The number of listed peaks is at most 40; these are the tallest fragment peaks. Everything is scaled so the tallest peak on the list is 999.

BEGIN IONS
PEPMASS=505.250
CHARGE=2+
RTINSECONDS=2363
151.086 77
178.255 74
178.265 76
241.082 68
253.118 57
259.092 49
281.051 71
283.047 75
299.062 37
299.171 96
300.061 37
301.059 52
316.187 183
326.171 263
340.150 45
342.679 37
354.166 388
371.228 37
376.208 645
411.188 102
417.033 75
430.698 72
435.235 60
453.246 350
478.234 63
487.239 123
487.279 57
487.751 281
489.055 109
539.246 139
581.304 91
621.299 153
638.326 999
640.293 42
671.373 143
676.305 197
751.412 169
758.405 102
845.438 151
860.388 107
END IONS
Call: EEIGQHPSL
Estimated probability: 99%
Alternatives: none close
Modified residues: none
Matched intensity: 65%
Cleavages seen: 5 of 8
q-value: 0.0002
Neutral mass: 1008.485 Da
Identified fragments:
* 241.082 = b2-H2O+
* 259.092 = b2+
* 299.171 = int(IGQ)
* 316.187 = y3+
* 354.166 = b3-H2O+
* 376.208 = y7++
* 411.188 = b4-H2O+
* 430.698 = b8-H2O++
* 435.235 = y4-H2O+
* 453.246 = y4+
* 539.246 = b5-H2O+
* 581.304 = y5+
* 621.299 = y6-NH3+
* 638.326 = y6+
* 676.305 = b6-H2O+
* 751.412 = y7+
* 860.388 = b8-H2O+

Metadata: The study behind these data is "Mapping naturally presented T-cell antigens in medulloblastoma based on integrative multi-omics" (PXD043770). The sample was obtained from Homo sapiens. The sample: material: brain tumor tissue; clinical group: medulloblastoma; extract: HLA class I immunoprecipitation (W6/32). No protease step here; the peptides were measured undigested. Measured on Orbitrap Fusion Lumos (CID).